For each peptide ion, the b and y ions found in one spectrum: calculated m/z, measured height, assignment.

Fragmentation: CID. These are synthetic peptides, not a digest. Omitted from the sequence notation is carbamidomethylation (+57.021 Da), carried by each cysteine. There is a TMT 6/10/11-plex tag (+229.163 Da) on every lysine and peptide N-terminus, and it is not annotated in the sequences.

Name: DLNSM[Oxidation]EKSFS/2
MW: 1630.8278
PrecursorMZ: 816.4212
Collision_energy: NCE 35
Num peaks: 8
345.197 999 b1
644.326 111 y9²⁺
646.850 111 b7²⁺
690.366 111 b8²⁺
697.408 222 y4
763.900 444 b9²⁺
1060.518 111 y7
1287.645 555 y9

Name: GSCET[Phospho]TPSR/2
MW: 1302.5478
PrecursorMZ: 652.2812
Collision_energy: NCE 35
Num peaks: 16
230.629 40 y4²⁺
262.151 10 y2
287.192 20 b1
359.204 480 y3
374.224 20 b2
460.251 999 y4
465.673 20 y7²⁺
534.254 50 b3
641.265 80 y5
663.297 160 b4
770.308 10 y6
844.311 90 b5
945.359 60 b6
1017.371 10 y8
1042.411 20 b7
1129.443 20 b8

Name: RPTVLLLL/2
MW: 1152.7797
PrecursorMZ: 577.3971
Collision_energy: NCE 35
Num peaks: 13
245.186 60 y2
342.224 20 b4²⁺
386.271 40 b1
398.766 90 b5²⁺
455.308 579 b6²⁺
471.354 20 y4
483.324 10 b2
511.850 999 b7²⁺
683.440 30 b4
768.523 20 y7
796.524 100 b5
909.608 270 b6
1022.692 40 b7

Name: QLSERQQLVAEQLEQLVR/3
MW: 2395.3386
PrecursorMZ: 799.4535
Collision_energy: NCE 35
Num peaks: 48
258.169 24 y4²⁺
274.187 24 y2
358.229 166 b1
379.232 12 y6²⁺
387.271 48 y3
422.248 119 b5²⁺
443.261 36 y7²⁺
471.313 166 b2
486.277 83 b6²⁺
507.783 12 y8²⁺
515.330 369 y4
550.307 274 b7²⁺
558.345 119 b3
592.835 178 y10²⁺
606.849 428 b8²⁺
644.373 202 y5
649.377 12 y11²⁺
656.383 642 b9²⁺
687.387 309 b4
691.901 250 b10²⁺
713.407 12 y12²⁺
756.423 797 b11²⁺
757.457 274 y6
777.436 678 y13²⁺
820.452 404 b12²⁺
843.489 71 b5
855.487 464 y14²⁺
876.994 262 b13²⁺
885.515 321 y7
920.008 59 y15²⁺
941.515 999 b14²⁺
963.524 274 y16²⁺
971.547 36 b6
1005.544 333 b15²⁺
1014.558 250 y8
1020.066 535 y17²⁺
1062.087 416 b16²⁺
1085.595 547 y9
1099.606 36 b7
1111.621 428 b17²⁺
1184.663 285 y10
1212.690 48 b8
1297.747 107 y11
1311.758 71 b9
1382.795 24 b10
1425.806 59 y12
1511.838 48 b11
1553.865 59 y13

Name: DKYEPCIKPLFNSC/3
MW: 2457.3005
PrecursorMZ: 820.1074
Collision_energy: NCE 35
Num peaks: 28
266.081 30 y2
345.197 70 b1
351.731 40 b2²⁺
380.123 20 y3
433.263 80 b3²⁺
497.784 569 b4²⁺
527.192 30 y4
546.310 20 b5²⁺
626.326 180 b6²⁺
682.868 80 b7²⁺
684.354 120 y9²⁺
702.455 30 b2
737.329 380 y6
861.497 999 b8²⁺
865.518 40 b3
910.023 30 b9²⁺
966.565 170 b10²⁺
994.561 240 b4
1040.099 250 b11²⁺
1057.563 220 y13²⁺
1094.587 120 y7
1097.121 140 b12²⁺
1140.637 100 b13²⁺
1207.671 40 y8
1251.644 10 b6
1364.728 40 b7
1367.701 10 y9
1464.754 150 y10

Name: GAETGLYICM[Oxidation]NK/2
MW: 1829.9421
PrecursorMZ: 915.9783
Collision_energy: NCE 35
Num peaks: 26
358.229 172 b2
376.276 232 y1
487.271 676 b3
490.319 212 y2
537.270 40 y6²⁺
588.319 394 b4
593.812 10 y7²⁺
622.322 61 y8²⁺
637.354 131 y3
645.341 454 b5
737.368 40 y10²⁺
758.425 999 b6
772.886 111 y11²⁺
797.385 454 y4
910.469 10 y5
921.488 383 b7
1034.572 686 b8
1073.532 474 y6
1186.616 71 y7
1194.603 202 b9
1243.638 383 y8
1341.638 101 b10
1344.685 454 y9
1455.681 192 b11
1473.728 141 y10
1544.765 71 y11